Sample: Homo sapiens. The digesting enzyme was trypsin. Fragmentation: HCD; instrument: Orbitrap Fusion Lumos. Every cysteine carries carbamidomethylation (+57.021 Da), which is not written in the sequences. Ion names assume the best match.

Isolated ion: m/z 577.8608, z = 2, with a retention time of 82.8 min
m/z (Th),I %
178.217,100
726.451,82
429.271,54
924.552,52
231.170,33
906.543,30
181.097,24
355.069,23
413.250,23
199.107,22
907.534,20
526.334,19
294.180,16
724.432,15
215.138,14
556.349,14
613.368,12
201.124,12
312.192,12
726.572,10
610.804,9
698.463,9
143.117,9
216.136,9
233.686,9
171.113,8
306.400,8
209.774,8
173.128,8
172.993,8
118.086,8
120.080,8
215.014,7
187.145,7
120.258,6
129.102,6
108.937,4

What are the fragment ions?
y1 118.086; y2 231.170; y4 429.271; b2 201.124; b4 556.349; b5 613.368; b6 726.451; b8 924.552; b8-H2O 906.543; a2 173.128; internal-GI-CO 143.117; internal-GI 171.113; internal-PT-H2O 181.097; internal-TL-CO 187.145; internal-PT 199.107; internal-TL 215.138; internal-IPT-H2O 294.180; internal-IPT 312.192; internal-LK(gg)G 413.250; internal-LK(gg)GI 526.334

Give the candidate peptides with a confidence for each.
1) LSLK(gg)GIPTLV | very strong, 99%

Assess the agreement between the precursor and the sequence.
The error is 0.0 ppm, given a calculated m/z of 577.8608.

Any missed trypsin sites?
Zero missed sites.

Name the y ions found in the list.
y1, y2 and y4.

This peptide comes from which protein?
E3 ubiquitin-protein ligase RNF213 (RNF213, Q63HN8), residues 4971 to 4980.